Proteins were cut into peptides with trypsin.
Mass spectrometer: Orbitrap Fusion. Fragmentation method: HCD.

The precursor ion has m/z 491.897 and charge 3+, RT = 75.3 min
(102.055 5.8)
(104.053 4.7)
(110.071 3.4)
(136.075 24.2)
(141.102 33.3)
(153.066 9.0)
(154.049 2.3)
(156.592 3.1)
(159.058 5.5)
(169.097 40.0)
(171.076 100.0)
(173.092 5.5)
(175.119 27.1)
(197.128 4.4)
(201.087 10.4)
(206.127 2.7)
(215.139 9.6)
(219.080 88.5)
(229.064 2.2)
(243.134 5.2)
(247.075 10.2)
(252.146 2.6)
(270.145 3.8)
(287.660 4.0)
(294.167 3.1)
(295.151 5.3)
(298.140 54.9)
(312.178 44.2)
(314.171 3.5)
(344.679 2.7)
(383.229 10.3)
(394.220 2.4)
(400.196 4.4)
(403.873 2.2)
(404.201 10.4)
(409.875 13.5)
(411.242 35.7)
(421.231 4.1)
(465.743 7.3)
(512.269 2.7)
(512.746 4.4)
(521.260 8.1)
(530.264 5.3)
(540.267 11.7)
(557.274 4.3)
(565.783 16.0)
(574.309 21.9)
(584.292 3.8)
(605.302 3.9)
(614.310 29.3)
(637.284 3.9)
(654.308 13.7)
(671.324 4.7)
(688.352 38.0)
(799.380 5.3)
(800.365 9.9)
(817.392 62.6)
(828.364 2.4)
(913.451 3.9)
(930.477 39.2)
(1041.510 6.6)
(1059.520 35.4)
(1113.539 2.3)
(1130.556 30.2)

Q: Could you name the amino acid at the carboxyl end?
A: Arginine, i.e. R.

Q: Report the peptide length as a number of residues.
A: Peptide length = 12 residues.

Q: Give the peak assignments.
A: 102.055 (immonium E), 104.053 (immonium M), 110.071 (immonium H), 136.075 (immonium Y), 141.102 (internal PA-CO), 156.592 (y2 2+), 169.097 (internal PA), 173.092 (internal AE-CO), 175.119 (y1), 201.087 (internal AE), 206.127 (y3 2+), 215.139 (internal EI-CO), 219.080 (a2), 229.064 (b2-H2O), 243.134 (internal EI), 247.075 (b2), 287.660 (y4 2+), 294.167 (y2-H2O), 295.151 (y2-NH3), 298.140 (internal PAE), 312.178 (y2), 314.171 (internal AEI), 344.679 (y5 2+), 394.220 (y3-NH3), 400.196 (y6-H2O 2+), 409.875 (y10 3+), 411.242 (y3), 465.743 (y7 2+), 521.260 (y8-H2O 2+), 530.264 (y8 2+), 540.267 (internal PAEIE), 565.783 (y9 2+), 574.309 (y4), 605.302 (y10-H2O 2+), 614.310 (y10 2+), 654.308 (internal PAEIEN), 671.324 (y5-NH3), 688.352 (y5), 799.380 (y6-H2O), 800.365 (y6-NH3), 817.392 (y6), 913.451 (y7-NH3), 930.477 (y7), 1041.510 (y8-H2O), 1059.520 (y8), 1113.539 (y9-NH3), 1130.556 (y9)

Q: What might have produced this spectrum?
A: DMPAEIENYVHR (confidence 99%)